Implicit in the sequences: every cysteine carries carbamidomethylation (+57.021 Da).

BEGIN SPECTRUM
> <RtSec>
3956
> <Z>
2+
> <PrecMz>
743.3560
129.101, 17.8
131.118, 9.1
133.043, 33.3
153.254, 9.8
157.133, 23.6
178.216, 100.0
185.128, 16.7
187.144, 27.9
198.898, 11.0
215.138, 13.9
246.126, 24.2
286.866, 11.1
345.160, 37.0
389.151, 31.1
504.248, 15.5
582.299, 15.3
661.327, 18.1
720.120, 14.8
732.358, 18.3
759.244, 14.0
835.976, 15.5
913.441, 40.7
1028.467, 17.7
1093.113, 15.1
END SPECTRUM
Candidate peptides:
- AICIDPAYSK[+114.0429]AY [0.85]
Modified residues: a diglycine remnant of ubiquitin on K10 | Theoretical neutral mass: 1484.6970 Da | Cleavages seen: 5 of 11 | Protein match: Small glutamine-rich tetratricopeptide repeat-containing protein alpha (SGTA, O43765) | Location: 151-162 | Observed mass: 1484.697 Da
Matched peaks: 133.04 is imm C(cam), 157.13 is a2, 185.13 is b2, 345.16 is b3, 389.15 is internal CID, 582.30 is y4, 661.33 is internal PAYSK[+114.0429], 913.44 is y7, 1028.47 is y8

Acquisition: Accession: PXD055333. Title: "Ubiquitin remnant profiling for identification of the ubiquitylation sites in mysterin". The specimen is from Homo sapiens. Protein digestion was performed with trypsin. Recorded with HCD fragmentation (instrument: Orbitrap Fusion Lumos).